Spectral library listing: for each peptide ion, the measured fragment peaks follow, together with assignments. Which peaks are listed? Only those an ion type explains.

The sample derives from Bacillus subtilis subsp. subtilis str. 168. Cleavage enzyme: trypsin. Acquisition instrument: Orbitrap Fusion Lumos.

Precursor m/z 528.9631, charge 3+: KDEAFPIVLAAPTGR
120.081 / 0.052 Imm-F, 183.149 / 0.034 internal-PI-CO, 185.128 / 0.060 internal-LA, 185.165 / 0.075 internal-IV-CO
211.144 / 0.037 internal-PI, 213.160 / 0.040 internal-IV, 215.624 / 0.202 y4++, 251.142 / 0.083 y5++
256.166 / 0.035 internal-LAA, 310.213 / 0.043 internal-PIV, 343.203 / 0.077 y7++, 344.669 / 0.136 b6++
392.737 / 0.047 y8++, 401.211 / 0.077 b7++, 413.214 / 0.051 y4-NH3, 430.241 / 0.990 y4
444.209 / 0.047 b4, 450.745 / 0.316 b8++, 501.278 / 0.678 y5, 507.287 / 0.290 b9++
542.805 / 0.260 b10++, 572.315 / 1.000 y6, 578.324 / 0.099 b11++, 591.277 / 0.373 b5
685.399 / 0.518 y7, 688.329 / 0.081 b6, 784.467 / 0.213 y8, 801.414 / 0.672 b7
900.482 / 0.786 b8, 1013.565 / 0.107 b9, 1084.603 / 0.056 b10
Probability correct: 99%

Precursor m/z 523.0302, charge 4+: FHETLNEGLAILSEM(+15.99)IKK
242.150 / 0.246 internal-GLA, 285.135 / 0.100 b2, 350.209 / 0.096 y9+++, 432.746 / 0.244 y7++
456.198 / 0.093 b8-NH3++, 489.290 / 0.247 y8++, 515.225 / 0.274 b4, 524.807 / 1.000 y9++
577.860 / 0.096 y11-CH4SO++, 581.348 / 0.141 y10++, 581.851 / 0.149 y10++ isotope, 609.861 / 0.579 y11++
628.309 / 0.201 b5, 674.382 / 0.286 y12++, 731.404 / 0.420 y13++, 742.352 / 0.175 b6
751.402 / 0.236 y6, 864.486 / 0.385 y7, 911.389 / 0.222 b8-NH3, 928.417 / 0.122 b8
Probability correct: 99%

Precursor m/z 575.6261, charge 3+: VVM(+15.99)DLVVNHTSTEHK
129.102 / 0.020 y1-H2O, 147.113 / 0.031 y1, 171.149 / 0.560 a2, 199.144 / 0.320 b2
229.118 / 0.020 internal-DL, 263.070 / 0.080 internal-M(+15.99)D, 266.161 / 0.025 y2-H2O, 284.172 / 0.084 y2
328.187 / 0.034 internal-DLV, 346.179 / 0.117 b3, 362.139 / 0.021 internal-VM(+15.99)D, 376.154 / 0.108 internal-M(+15.99)DL
420.204 / 0.025 y7++, 461.206 / 0.041 b4, 475.222 / 0.086 internal-VM(+15.99)DL, 477.225 / 0.028 y8++
509.580 / 0.051 y13+++, 509.915 / 0.084 y13+++ isotope, 510.291 / 0.017 b5-CH4SO, 526.759 / 0.110 y9++
542.603 / 0.270 y14+++, 554.294 / 0.044 p-CH4SO+++, 567.289 / 0.018 y10-H2O++, 567.788 / 0.022 y10-H2O++ isotope
569.622 / 0.080 p-H2O+++, 601.294 / 0.038 y5, 623.830 / 0.021 y11-H2O++, 632.835 / 0.131 y11++
673.359 / 0.020 b6, 681.346 / 0.021 y12-H2O++, 681.844 / 0.030 y12-H2O++ isotope, 690.349 / 0.410 y12++
702.341 / 0.054 y6, 731.867 / 0.166 y13-CH4SO++, 754.862 / 0.084 y13-H2O++, 755.360 / 0.119 y13-NH3++
763.867 / 1.000 y13++, 781.403 / 0.022 y14-CH4SO++, 804.395 / 0.017 y14-H2O++, 813.401 / 0.125 y14++
813.902 / 0.160 y14++ isotope, 839.399 / 0.037 y7, 953.444 / 0.059 y8, 1052.510 / 0.089 y9
1151.579 / 0.055 y10
Probability correct: 99%